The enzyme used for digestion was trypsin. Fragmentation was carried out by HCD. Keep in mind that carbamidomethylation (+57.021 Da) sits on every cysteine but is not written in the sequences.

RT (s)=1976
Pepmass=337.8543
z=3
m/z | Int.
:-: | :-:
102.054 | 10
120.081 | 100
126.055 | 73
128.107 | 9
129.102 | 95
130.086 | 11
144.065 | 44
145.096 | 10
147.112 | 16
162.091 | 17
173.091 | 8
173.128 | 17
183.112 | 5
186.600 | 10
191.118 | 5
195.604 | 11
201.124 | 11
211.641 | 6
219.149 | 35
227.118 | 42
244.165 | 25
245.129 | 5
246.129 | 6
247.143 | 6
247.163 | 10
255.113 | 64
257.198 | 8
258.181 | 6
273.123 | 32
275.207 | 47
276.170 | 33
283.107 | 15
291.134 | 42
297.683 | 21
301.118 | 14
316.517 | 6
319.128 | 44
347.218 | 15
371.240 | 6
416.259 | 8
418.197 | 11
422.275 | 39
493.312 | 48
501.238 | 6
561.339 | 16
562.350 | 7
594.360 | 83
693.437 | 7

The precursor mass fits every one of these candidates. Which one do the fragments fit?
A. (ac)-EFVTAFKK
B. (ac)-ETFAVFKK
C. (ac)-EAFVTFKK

A: (ac)-EFVTAFKK. b and y ions matched in the spectrum: 11 for A, 4 for B and 4 for C.

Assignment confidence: 99%
Fragment assignments: E immonium at 102.05, F immonium at 120.08, y1-H2O at 129.10, y1-NH3 at 130.09, a1 at 144.07, internal TA-CO at 145.10, y1 at 147.11, internal TA at 173.09, internal VT-CO at 173.13, internal VT-H2O at 183.11, internal VT at 201.12, y3²⁺ at 211.64, internal FV-CO at 219.15, internal FV at 247.14, y4²⁺ at 247.16, y2-H2O at 257.20, y2-NH3 at 258.18, y2 at 275.21, internal FK at 276.17, a2 at 291.13, y5²⁺ at 297.68, b2-H2O at 301.12, b2 at 319.13, y6²⁺ at 347.22, b3 at 418.20, y3 at 422.28, y4 at 493.31, b4-H2O at 501.24, y5 at 594.36